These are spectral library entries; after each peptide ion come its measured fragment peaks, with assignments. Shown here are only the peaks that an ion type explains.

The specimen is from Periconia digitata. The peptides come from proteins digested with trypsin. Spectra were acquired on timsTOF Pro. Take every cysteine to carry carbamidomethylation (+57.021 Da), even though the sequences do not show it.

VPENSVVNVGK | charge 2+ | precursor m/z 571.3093
1141.6071|100 = p
1042.5430|99 = y10
816.4530|18 = y8
945.4900|8 = y9
702.4020|6 = y7
839.4210|5 = b8
822.3850|5 = b8-NH3
626.3070|5 = b6
417.2400|5 = y4
516.3080|3 = y5
527.2340|3 = b5
428.1760|2 = internal-PENS
608.2980|2 = b6-H2O
513.2670|2 = y10-NH3^2+
341.1430|2 = internal-PEN
615.3790|2 = y6
725.3870|1 = b7
938.4820|1 = b9
Conf.: almost certain

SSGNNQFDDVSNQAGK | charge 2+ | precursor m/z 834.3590
1667.7120|100 = p
1080.4840|7 = y10
933.4150|6 = y9
604.2970|5 = y6
1493.6650|4 = y14
825.3540|4 = p-H2O^2+
588.2380|3 = b6
703.3630|2 = y7
571.2010|2 = b6-NH3
1064.4200|2 = b10
965.3530|2 = b9
735.2930|2 = b7
460.1760|1 = b5
1208.5450|1 = y11
403.2250|1 = y4
718.2720|1 = b7-NH3
1464.5750|1 = b14
Conf.: almost certain

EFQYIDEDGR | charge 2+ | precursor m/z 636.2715
867.3790|100 = y7
704.3140|83 = y6
591.2290|74 = y5
995.4300|48 = y8
387.1640|24 = b3-H2O
405.1710|15 = b3
977.4190|14 = y8-H2O
550.2260|12 = b4-H2O
476.2030|11 = y4
568.2350|7 = b4
347.1600|5 = y3
259.1080|4 = b2-H2O
664.2910|4 = b5-NH3
232.1370|3 = y2
563.2380|3 = y9-NH3^2+
330.1390|3 = y3-NH3
343.6540|2 = y6-H2O^2+
Conf.: almost certain